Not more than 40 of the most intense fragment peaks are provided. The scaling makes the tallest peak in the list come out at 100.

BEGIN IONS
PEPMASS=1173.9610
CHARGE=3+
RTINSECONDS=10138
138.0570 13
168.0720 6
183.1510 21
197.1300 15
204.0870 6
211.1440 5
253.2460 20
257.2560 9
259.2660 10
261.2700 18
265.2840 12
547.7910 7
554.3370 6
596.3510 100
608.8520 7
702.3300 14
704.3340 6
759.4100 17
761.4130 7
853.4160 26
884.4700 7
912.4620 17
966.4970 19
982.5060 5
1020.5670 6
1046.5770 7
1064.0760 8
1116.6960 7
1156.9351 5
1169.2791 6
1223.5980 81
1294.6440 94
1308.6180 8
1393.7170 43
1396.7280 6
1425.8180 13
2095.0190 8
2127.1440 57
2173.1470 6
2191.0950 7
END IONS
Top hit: [TMTpro]-DTSSSALQEAVPLTSSTDPLPVFLYPPVQR
How sure: fairly high, 90%
Mods: a TMTpro tag on the N-terminus; Chemical formula: C152[13C]7H252N36[15N]2O51; Precursor error: +4.0 ppm; Share of listed intensity explained: 64%; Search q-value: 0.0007; Observed mass: 3518.861 Da; Specificity: one end was not made by the enzyme
Explained peaks: {"internal PL": 211.14, "y5": 596.35, "y6": 759.41, "b6": 853.42, "b7": 966.50, "y19(2+)": 1064.08, "b9": 1223.60, "b10": 1294.64, "b11": 1393.72, "y12": 1425.82, "b18": 2095.02, "y19": 2127.14}

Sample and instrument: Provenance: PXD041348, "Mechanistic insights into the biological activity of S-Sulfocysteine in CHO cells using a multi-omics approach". Species: Cricetulus griseus. The sample: run type: fraction series; strain: CHO-K1 GS; material: cells; extract: tryptic peptides, high pH reversed-phase fraction; fraction: fraction 3. The sample was digested using trypsin. Source instrument: timsTOF Pro.